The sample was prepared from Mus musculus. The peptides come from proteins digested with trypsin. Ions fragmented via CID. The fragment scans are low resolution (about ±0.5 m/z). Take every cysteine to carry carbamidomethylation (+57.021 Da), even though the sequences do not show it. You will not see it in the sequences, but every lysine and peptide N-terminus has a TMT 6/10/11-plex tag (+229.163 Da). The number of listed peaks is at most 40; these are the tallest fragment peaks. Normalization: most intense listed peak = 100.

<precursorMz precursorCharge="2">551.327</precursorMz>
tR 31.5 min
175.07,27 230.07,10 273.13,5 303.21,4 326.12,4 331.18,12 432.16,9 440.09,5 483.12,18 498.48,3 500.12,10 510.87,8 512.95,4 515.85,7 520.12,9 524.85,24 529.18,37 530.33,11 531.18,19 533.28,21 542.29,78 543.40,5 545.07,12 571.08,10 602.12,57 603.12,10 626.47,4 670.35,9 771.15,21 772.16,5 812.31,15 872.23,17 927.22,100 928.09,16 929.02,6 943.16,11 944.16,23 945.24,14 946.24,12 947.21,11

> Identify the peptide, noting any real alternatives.
TTVAPLDR (99%)

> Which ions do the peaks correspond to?
y1 at 175.07; y2-NH3 at 273.13; a1 at 303.21; b1 at 331.18; b2 at 432.16; y4-NH3 at 483.12; y4 at 500.12; b3-H2O at 512.95; b3 at 531.18; parent-H2O^2 at 542.29; y5 at 571.08; b4 at 602.12; b4 M+1 at 603.12; y6 at 670.35; y7 at 771.15; y7 M+1 at 772.16; b6 at 812.31; b7 at 927.22; b7 M+1 at 928.09

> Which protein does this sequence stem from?
Solute carrier family 25 member 16 (Slc25a16, Q8C0K5), residues 52 to 59.